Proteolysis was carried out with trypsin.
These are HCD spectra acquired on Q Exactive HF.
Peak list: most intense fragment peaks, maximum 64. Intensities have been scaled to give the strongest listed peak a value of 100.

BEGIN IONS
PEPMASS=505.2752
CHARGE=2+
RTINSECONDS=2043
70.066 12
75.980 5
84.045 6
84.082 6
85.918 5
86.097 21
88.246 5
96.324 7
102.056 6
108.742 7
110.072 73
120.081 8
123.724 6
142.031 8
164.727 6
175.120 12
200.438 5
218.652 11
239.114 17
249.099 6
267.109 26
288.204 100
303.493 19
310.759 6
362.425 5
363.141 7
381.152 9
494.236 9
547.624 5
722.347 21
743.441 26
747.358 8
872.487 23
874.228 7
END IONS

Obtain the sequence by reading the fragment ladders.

A precursor at m/z 505.2752 with charge 2+ means a neutral mass of 1008.536 Da.

Series: y; read from: C-terminus; start: water plus a proton (19.018):
y1 175.120: +156.102 = R
y2 288.204: +113.084 = L/I
y ion 743.441: +455.237 = a gap that this step does not resolve
y ion 872.487: +129.046 = E
Taking the last y ion from MH+ leaves 137.06 = H

The b-ion series, read from the N-terminus, with a start of 1.007 (one proton):
b2 267.109: +266.102 = a gap that fits E + H (order open)
b3 381.152: +114.043 = N
b4 494.236: +113.084 = L/I
b6 722.347: +228.111 = a gap that fits D + L/I, or E + V, or M + P (order open)
MH+ minus water minus the last b ion: 269.19 = a gap that fits L/I + R (order open)

That gives HENL[228.111]LR; these steps do not settle the rest. Read L as L or I.

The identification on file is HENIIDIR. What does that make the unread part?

ID accounts for the 228.111 gap (calc. 228.111).
Calculated mass 1008.535 Da; observed 1008.536 Da.

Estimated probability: 99%
Ion assignments: y2 288.204 | Imm-H 110.072 | y6 743.441 | b2 267.109 | y7 872.487 | b6 722.347 | Imm-L/I 86.097 | a2 239.114 | y1 175.120 | b3 381.152 | b4 494.236 | b3-H2O 363.141 | Imm-E-H2O 84.045 | Imm-E 102.056 | b2-H2O 249.099